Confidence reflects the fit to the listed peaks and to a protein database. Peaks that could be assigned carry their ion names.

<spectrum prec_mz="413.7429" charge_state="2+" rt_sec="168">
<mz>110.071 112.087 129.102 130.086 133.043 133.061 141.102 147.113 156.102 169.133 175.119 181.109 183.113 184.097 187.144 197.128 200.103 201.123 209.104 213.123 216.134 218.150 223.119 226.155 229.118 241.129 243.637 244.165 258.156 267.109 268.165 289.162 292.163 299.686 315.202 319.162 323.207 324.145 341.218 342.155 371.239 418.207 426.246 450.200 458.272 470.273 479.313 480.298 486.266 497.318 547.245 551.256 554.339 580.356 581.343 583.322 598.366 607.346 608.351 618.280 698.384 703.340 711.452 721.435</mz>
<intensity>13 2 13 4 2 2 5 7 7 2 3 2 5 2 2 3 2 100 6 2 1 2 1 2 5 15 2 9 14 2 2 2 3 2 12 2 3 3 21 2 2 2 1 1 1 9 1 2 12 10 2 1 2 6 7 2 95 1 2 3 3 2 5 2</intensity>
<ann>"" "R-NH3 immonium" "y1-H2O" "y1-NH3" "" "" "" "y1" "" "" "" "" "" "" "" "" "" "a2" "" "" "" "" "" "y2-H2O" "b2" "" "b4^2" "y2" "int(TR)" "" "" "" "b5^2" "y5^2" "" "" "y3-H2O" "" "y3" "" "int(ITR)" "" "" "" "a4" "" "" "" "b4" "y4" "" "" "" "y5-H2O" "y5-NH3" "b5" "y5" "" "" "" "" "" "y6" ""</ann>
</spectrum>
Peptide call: DITRPPK
Estimated probability: 99%
Modifications: none; Formula: C36H63N11O11; Precursor mass error: +0.5 ppm; Measured neutral mass: 825.471 Da

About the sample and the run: Digestion of the proteins employed trypsin. The mass spectrometer used for acquisition was Orbitrap Fusion Lumos.